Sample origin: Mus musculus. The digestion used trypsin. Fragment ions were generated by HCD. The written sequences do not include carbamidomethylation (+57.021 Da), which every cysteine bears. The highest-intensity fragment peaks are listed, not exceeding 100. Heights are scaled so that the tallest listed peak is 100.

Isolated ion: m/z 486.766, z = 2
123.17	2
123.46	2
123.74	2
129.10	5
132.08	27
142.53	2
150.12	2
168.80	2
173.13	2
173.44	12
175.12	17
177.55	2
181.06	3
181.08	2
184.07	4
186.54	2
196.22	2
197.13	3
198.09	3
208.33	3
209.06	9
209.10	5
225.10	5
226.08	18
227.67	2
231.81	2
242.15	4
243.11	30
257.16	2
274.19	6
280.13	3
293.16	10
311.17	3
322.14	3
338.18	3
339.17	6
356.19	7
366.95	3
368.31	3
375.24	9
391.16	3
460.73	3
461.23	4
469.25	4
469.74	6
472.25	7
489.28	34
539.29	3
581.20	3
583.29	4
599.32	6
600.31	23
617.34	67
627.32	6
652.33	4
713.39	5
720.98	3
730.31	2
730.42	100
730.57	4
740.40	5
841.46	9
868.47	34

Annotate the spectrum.
175.12 -> y1, 225.10 -> b2-18, 226.08 -> b2-17, 242.15 -> int(QL), 243.11 -> b2, 257.16 -> y2-17, 274.19 -> y2, 338.18 -> b3-18, 339.17 -> b3-17, 356.19 -> b3, 375.24 -> y3, 472.25 -> y4-17, 489.28 -> y4, 599.32 -> y5-18, 600.31 -> y5-17, 617.34 -> y5, 713.39 -> y6-17, 730.42 -> y6, 841.46 -> y7-17

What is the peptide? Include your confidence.
NQLQNTVR (confidence 99%)

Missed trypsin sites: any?
Count: 0.

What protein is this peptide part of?
Coiled-coil domain-containing protein 158 (Ccdc158, Q8CDI6), residues 144 to 151.

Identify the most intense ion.
Ion: y6. m/z: 730.42. Corresponds to the last 6 residues (LQNTVR), charge 1+.